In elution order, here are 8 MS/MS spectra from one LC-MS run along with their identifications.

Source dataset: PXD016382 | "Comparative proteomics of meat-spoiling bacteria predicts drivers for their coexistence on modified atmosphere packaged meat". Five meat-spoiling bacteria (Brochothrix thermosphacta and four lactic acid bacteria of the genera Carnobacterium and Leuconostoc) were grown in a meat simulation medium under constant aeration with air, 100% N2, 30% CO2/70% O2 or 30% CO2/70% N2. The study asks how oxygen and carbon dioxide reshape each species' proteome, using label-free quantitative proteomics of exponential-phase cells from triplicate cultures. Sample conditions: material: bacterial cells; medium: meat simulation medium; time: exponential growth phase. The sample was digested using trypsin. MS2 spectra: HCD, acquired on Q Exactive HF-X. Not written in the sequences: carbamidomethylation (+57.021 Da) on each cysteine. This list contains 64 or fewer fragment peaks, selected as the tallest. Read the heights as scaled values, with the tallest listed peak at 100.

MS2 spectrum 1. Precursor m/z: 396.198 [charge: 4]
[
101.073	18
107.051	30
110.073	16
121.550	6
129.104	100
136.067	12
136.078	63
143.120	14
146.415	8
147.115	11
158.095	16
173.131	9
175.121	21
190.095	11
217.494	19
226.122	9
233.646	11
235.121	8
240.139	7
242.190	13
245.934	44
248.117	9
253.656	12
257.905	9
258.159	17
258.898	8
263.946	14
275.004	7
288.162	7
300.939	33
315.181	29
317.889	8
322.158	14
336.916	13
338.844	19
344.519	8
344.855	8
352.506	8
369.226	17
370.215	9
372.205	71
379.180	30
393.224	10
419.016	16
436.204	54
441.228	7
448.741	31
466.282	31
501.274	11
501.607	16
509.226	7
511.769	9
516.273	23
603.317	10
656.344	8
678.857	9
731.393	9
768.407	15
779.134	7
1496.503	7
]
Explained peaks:
101.07 immonium Q
110.07 immonium H
136.08 immonium Y
158.10 y1-NH3
175.12 y1
190.10 y3(2+)
242.19 b2
258.16 y2-CH4SO
315.18 y3-CH4SO
322.16 y2
372.21 y4-CH4SO
379.18 y3
436.20 y4
448.74 b7(2+)
768.41 b6
Best candidate: LKEYPHQYSGGM(+15.99)R [98%]
Elemental formula: C69H104N20O21S

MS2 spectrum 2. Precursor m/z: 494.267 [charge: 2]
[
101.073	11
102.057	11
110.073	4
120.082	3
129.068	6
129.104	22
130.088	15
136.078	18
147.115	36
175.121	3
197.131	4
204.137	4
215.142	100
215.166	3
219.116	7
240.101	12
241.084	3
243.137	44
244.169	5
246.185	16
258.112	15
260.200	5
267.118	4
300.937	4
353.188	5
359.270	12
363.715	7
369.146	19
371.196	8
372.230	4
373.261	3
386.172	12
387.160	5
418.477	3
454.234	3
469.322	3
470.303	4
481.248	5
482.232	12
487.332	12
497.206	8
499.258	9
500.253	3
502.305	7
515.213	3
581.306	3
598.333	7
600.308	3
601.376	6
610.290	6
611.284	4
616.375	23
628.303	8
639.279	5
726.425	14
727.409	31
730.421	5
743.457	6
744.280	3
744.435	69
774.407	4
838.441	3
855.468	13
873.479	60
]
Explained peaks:
101.07 a2
102.06 immonium E
129.07 b2
175.12 y1
240.10 b3-H2O
258.11 b3
369.15 b4-H2O
373.26 y3
387.16 b4
502.31 y4
601.38 y5
730.42 y6
Best candidate: AGEEVEVVR [99%]
Elemental formula: C41H70N12O16
Apparently also in the isolation window: IEQEQLVK (2+), giving y1 147.12, b2 243.14, y2 246.19, y3 359.27, b3 371.20, y4 487.33, y5 616.38, b5 628.30, y6 744.44, y7 873.48

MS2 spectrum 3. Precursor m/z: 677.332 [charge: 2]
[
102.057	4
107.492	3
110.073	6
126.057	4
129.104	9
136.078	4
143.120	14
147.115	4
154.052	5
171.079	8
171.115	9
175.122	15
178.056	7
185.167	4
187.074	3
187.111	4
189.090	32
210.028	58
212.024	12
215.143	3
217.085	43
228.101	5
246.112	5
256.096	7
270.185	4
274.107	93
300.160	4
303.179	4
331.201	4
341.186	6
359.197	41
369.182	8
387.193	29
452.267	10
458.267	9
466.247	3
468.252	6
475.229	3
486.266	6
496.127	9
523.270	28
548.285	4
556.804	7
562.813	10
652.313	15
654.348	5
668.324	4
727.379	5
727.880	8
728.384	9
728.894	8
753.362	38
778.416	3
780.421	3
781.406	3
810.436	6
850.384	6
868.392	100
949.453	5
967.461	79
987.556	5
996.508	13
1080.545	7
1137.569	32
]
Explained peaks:
102.06 immonium E
136.08 immonium Y
143.12 internal-GL-CO
171.12 internal-GL
175.12 y1
187.07 internal-EG
189.09 a2
217.09 b2
246.11 a3
256.10 b3-H2O
270.19 internal-GLV
274.11 b3
300.16 internal-EGL
303.18 y2
359.20 a4
369.18 b4-H2O
387.19 b4
458.27 a5
466.25 y3
468.25 b5-H2O
475.23 y8-H2O(2+)
486.27 b5
523.27 y4
652.31 y5
668.32 precursor-H2O(2+)
753.36 y6
850.38 y7-H2O
868.39 y7
949.45 y8-H2O
967.46 y8
1080.55 y9
1137.57 y10
Best candidate: SEGLVDTEGYQR [90%]
Elemental formula: C56H88N16O23

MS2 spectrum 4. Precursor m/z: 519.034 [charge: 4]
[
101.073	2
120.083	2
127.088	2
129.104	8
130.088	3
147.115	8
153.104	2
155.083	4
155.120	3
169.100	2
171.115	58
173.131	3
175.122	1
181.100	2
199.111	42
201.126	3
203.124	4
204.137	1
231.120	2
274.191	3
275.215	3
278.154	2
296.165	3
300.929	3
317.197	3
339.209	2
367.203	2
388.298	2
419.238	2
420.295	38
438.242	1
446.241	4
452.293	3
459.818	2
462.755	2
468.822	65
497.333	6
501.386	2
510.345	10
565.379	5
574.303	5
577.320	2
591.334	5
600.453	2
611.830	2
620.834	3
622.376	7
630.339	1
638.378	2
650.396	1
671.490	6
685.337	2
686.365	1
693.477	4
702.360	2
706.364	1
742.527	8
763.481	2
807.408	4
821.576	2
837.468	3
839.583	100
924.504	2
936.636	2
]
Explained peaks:
101.07 immonium Q
120.08 immonium F
175.12 y1
317.20 y3
446.24 y4
574.30 y5
577.32 b11-H2O(2+)
620.83 b12-H2O(2+)
638.38 b6
685.34 y6-NH3
702.36 y6
Best candidate: KRNPAAPFTTSSLQQEAAR [90%]
Elemental formula: C88H145N29O29
Apparently also in the isolation window: TPPAAVLLKK (2+), giving y1 147.12, b2 199.11, b3 296.17, b4 367.20, y3 388.30, b5 438.24, y5 600.45, b7 650.40, y6 671.49, y7 742.53, b8 763.48, y8 839.58, y9 936.64

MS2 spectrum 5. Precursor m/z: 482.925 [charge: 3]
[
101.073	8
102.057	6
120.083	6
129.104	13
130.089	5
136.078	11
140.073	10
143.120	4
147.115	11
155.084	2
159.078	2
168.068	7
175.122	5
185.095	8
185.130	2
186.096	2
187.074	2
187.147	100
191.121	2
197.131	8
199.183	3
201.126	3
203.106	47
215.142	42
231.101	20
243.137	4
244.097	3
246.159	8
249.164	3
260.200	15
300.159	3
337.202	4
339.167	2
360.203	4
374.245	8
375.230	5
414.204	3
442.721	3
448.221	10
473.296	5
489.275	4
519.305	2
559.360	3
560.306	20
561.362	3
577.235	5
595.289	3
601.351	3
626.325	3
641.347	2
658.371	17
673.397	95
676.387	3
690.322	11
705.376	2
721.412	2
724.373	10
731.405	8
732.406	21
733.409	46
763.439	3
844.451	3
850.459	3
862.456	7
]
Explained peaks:
101.07 immonium Q
175.12 y1
246.16 y2
360.20 y3
473.30 y4
577.24 b5
601.35 y5
626.33 b6-CH4SO
641.35 y6-NH3
658.37 y6
690.32 b6
Best candidate: KM(+15.99)ADDLVGQINAR [90%]
Elemental formula: C59H103N19O21S

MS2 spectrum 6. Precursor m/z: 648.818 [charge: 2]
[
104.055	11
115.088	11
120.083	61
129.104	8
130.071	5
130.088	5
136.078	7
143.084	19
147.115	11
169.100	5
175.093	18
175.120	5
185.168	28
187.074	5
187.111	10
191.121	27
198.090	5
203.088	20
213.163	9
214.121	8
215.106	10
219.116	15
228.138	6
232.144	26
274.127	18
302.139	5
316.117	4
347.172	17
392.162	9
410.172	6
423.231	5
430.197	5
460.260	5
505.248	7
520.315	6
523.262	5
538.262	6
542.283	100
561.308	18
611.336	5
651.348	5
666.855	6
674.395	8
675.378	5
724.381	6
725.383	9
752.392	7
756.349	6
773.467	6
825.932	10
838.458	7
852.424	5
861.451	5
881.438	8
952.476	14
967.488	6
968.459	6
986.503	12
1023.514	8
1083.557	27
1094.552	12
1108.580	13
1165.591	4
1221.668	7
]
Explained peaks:
104.06 immonium M
120.08 immonium F
129.10 y1-H2O
130.09 y1-NH3
147.12 y1
175.09 a2
203.09 b2
214.12 internal-AAA
274.13 b3
302.14 internal-AET
423.23 y3
538.26 y4
651.35 y5
752.39 y6
881.44 y7
952.48 y8
1023.51 y9
1094.55 y10
1165.59 y11
Best candidate: MAAAAETLDFEK [99%]
Elemental formula: C56H89N13O20S

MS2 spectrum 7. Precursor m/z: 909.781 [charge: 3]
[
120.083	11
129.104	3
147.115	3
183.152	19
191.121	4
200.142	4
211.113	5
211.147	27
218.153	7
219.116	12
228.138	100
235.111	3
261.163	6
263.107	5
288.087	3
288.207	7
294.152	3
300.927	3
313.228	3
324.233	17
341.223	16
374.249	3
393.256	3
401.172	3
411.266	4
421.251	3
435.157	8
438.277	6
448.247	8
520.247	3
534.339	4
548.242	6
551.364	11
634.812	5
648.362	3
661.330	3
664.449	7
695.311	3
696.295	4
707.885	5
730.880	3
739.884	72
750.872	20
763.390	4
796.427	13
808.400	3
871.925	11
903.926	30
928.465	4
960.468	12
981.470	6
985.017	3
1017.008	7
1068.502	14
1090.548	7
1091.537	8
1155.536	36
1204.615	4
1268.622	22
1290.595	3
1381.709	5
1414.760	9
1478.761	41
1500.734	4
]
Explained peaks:
120.08 immonium F
129.10 y1-H2O
147.12 y1
235.11 a2
263.11 b2
294.15 y2
435.16 b4
520.25 a5
548.24 b5
695.31 b6
696.30 y6
808.40 b7
871.93 y17-CH4SO(2+)
903.93 y17(2+)
928.47 y18-CH4SO(2+)
960.47 y18(2+)
985.02 y19-CH4SO(2+)
1017.01 y19(2+)
1090.55 y20(2+)
Best candidate: FDGDLFLLPAAQNSDKDAITGDEM(+15.99)K [90%]
Elemental formula: C118H183N29O43S
Apparently also in the isolation window: LNIPIISSAM(+15.99)DTVTEAK (2+), giving y2 218.15, b2 228.14, b3 341.22, b4 438.28, y4 448.25, b5 551.36, y6 648.36, b6 664.45, y7 763.39, y9 981.47, y10 1068.50, y11 1155.54, y12 1268.62, y13 1381.71, y14 1478.76

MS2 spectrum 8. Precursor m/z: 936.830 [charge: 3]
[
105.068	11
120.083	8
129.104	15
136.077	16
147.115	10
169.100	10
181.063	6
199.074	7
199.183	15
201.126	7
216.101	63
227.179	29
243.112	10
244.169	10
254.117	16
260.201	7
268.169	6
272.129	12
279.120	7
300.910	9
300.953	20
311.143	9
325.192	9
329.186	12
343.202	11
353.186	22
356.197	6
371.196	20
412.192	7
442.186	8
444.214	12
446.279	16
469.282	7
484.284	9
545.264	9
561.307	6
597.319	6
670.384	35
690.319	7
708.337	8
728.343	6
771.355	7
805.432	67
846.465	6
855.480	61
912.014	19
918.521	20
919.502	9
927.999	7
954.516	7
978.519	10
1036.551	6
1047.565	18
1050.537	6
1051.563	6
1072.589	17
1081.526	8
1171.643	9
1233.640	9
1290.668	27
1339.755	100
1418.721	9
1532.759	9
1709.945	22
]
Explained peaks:
120.08 immonium F
129.10 y1-H2O
136.08 immonium Y
147.12 y1
169.10 internal-PA
199.07 b2-NH3
216.10 b2
254.12 internal-PSS-H2O
260.20 y2
268.17 internal-VPA
272.13 internal-PSS
279.12 internal-FM
311.14 internal-YF
329.19 b3
371.20 internal-PSSV
412.19 internal-TYF
442.19 internal-YFM
444.21 b4
545.26 b5
670.38 y13(2+)
690.32 b6-H2O
846.47 y17-H2O(2+)
855.48 y17(2+)
912.01 y18(2+)
1072.59 y10
1081.53 b9-H2O
1339.76 y13
1709.95 y17
Best candidate: SQLDTYFMLPSSVPAVSFEHAGAILK [90%]
Elemental formula: C129H198N30O38S
Apparently also in the isolation window: ILINQGWELPFDGTIR (2+), giving b2 227.18, y4 446.28, y5 561.31, y7 805.43, y8 918.52, b8 954.52, y9 1047.57, y10 1233.64, y11 1290.67, y12 1418.72